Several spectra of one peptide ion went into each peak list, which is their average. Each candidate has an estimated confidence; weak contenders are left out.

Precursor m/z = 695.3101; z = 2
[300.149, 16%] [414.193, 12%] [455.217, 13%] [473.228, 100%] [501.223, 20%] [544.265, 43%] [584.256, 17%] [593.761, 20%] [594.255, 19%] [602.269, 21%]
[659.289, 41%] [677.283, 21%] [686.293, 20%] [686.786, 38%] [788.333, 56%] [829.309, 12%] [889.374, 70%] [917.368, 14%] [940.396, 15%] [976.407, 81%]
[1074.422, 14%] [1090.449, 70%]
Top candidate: DALNSTEDAPGDGK (99%)
PTMs: none | Elemental formula: C55H88N16O26 | Share of listed intensity explained: 93% | Backbone bonds with an ion: 7 of 13
Peaks accounted for:
ion	m/z
y5	473.23
y6 +A	544.27
y7 +D	659.29
y8 +E	788.33
y9 +T	889.37
y10 +S	976.41
y11 +N	1090.45
b3 +DAL	300.15
b4 +N	414.19
b5 +S	501.22
b6 +T	602.27
b9 +EDA	917.37
y5-18	455.22
y12-17(2+)	593.76
b6-18	584.26
b8-17	829.31
parent-18(2+)	686.29
parent-17(2+)	686.79
y12-17(2+) isotope	594.26

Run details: Sampled organism(s): Zea mays. Precursors were fragmented using CID.